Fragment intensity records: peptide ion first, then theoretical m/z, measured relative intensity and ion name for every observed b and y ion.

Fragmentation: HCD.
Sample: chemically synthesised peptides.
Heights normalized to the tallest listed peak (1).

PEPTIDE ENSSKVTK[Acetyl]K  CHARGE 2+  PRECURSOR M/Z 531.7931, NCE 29
147.113 | 0.660 <y1>; 244.093 | 0.460 <b2>;
317.218 | 0.490 <y2>; 366.734 | 0.090 <y6++>;
410.250 | 0.490 <y7++>; 418.266 | 0.840 <y3>;
467.272 | 0.810 <y8++>; 517.334 | 0.720 <y4>;
645.320 | 0.120 <b6>; 645.429 | 0.250 <y5>;
732.461 | 0.500 <y6>; 746.368 | 0.140 <b7>;
819.493 | 1.000 <y7>; 916.473 | 0.150 <b8>

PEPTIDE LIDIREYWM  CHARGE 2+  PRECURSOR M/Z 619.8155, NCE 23
150.058 | 0.220 <y1>; 227.175 | 0.260 <b2>;
336.138 | 0.210 <y2>; 342.202 | 0.070 <b3>;
455.286 | 0.030 <b4>; 545.290 | 0.250 <b8++>;
740.430 | 0.050 <b6>; 784.345 | 0.060 <y5>;
897.429 | 0.080 <y6>; 903.493 | 0.390 <b7>;
1012.456 | 1.000 <y7>; 1089.573 | 0.300 <b8>;
1125.540 | 0.060 <y8>

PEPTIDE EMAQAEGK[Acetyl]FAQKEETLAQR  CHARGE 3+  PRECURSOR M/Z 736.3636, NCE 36
175.119 | 0.330 <y1>; 261.090 | 0.400 <b2>;
303.178 | 0.140 <y2>; 332.127 | 0.090 <b3>;
374.215 | 0.320 <y3>; 487.299 | 0.210 <y4>;
487.767 | 0.160 <y8++>; 587.315 | 0.110 <y10++>;
588.346 | 0.500 <y5>; 660.849 | 0.240 <y11++>;
717.389 | 0.620 <y6>; 745.902 | 0.120 <y12++>;
774.412 | 0.470 <y13++>; 838.934 | 0.330 <y14++>;
846.432 | 1.000 <y7>; 874.452 | 0.520 <y15++>;
938.482 | 0.080 <y16++>; 974.000 | 0.150 <y17++>;
974.527 | 0.980 <y8>; 1102.585 | 0.510 <y9>;
1173.622 | 0.910 <y10>; 1320.691 | 0.640 <y11>;
1490.796 | 0.030 <y12>; 1547.818 | 0.080 <y13>

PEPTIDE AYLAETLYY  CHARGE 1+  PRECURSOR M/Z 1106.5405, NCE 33
182.081 | 0.030 <y1>; 235.108 | 0.650 <b2>;
345.145 | 0.190 <y2>; 348.192 | 1.000 <b3>;
419.229 | 0.290 <b4>; 548.271 | 0.080 <b5>;
649.319 | 0.120 <b6>; 762.403 | 0.020 <b7>

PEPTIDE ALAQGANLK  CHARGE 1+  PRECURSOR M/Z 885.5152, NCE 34
147.113 | 0.180 <y1>; 185.128 | 0.390 <b2>;
256.166 | 0.160 <b3>; 260.197 | 0.180 <y2>;
374.240 | 0.740 <y3>; 384.224 | 0.300 <b4>;
441.246 | 0.230 <b5>; 445.277 | 0.390 <y4>;
502.298 | 1.000 <y5>; 512.283 | 0.260 <b6>;
626.326 | 0.290 <b7>; 630.357 | 0.410 <y6>;
701.394 | 0.660 <y7>; 739.410 | 0.310 <b8>;
814.478 | 0.080 <y8>

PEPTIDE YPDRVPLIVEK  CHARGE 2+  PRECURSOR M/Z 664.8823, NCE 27
147.113 | 0.650 <y1>; 261.123 | 0.010 <b2>;
276.155 | 0.820 <y2>; 364.690 | 0.020 <b6++>;
375.224 | 0.670 <y3>; 376.150 | 0.040 <b3>;
421.232 | 0.170 <b7++>; 477.311 | 0.320 <y8++>;
477.774 | 0.390 <b8++>; 488.308 | 0.120 <y4>;
527.308 | 0.270 <b9++>; 532.251 | 0.080 <b4>;
534.824 | 0.100 <y9++>; 583.351 | 0.260 <y10++>;
591.830 | 0.230 <b10++>; 601.392 | 0.020 <y5>;
631.320 | 0.210 <b5>; 698.445 | 0.170 <y6>;
728.373 | 0.020 <b6>; 797.513 | 0.040 <y7>;
841.457 | 0.420 <b7>; 953.614 | 0.030 <y8>;
954.541 | 1.000 <b8>; 1053.609 | 0.890 <b9>;
1068.641 | 0.030 <y9>; 1165.694 | 0.020 <y10>;
1182.652 | 0.610 <b10>

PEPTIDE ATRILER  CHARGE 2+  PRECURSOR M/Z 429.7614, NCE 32
173.092 | 0.150 <b2>; 175.119 | 1.000 <y1>;
304.162 | 0.120 <y2>; 329.193 | 0.130 <b3>;
343.719 | 0.070 <y5++>; 394.243 | 0.050 <y6++>;
417.246 | 0.230 <y3>; 442.277 | 0.070 <b4>;
530.330 | 0.430 <y4>; 555.361 | 0.170 <b5>;
684.404 | 0.370 <b6>

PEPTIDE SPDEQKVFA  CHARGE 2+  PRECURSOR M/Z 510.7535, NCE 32
185.092 | 0.480 <b2>; 237.123 | 1.000 <y2>;
300.119 | 0.250 <b3>; 343.161 | 0.030 <b6++>;
392.695 | 0.080 <b7++>; 429.162 | 0.200 <b4>;
464.287 | 0.170 <y4>; 466.230 | 0.040 <b8++>;
467.237 | 0.820 <y8++>; 557.220 | 0.300 <b5>;
592.345 | 0.140 <y5>; 685.315 | 0.380 <b6>;
721.388 | 0.110 <y6>; 784.384 | 0.570 <b7>;
836.415 | 0.300 <y7>; 931.452 | 0.040 <b8>

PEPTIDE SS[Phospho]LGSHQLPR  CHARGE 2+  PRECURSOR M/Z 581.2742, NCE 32
175.119 | 0.180 <y1>; 272.172 | 0.730 <y2>;
325.690 | 0.370 <y5++>; 369.206 | 0.180 <y6++>;
385.256 | 0.470 <y3>; 397.717 | 0.390 <y7++>;
454.259 | 0.310 <y8++>; 513.314 | 0.730 <y4>;
537.758 | 0.020 <y9++>; 650.373 | 0.530 <y5>;
737.405 | 0.270 <y6>; 794.427 | 1.000 <y7>;
907.511 | 0.090 <y8>

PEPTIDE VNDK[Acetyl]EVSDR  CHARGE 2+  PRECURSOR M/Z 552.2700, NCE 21
175.119 | 0.110 <y1>; 214.119 | 0.510 <b2>;
290.146 | 0.100 <y2>; 329.146 | 0.180 <b3>;
377.178 | 0.630 <y3>; 388.201 | 0.020 <y6++>;
445.714 | 0.200 <y7++>; 476.246 | 0.390 <y4>;
499.251 | 0.170 <b4>; 502.736 | 0.640 <y8++>;
605.289 | 0.550 <y5>; 628.294 | 0.240 <b5>;
727.362 | 0.180 <b6>; 775.394 | 0.260 <y6>;
814.394 | 0.020 <b7>; 890.421 | 1.000 <y7>;
929.421 | 0.050 <b8>; 1004.464 | 0.190 <y8>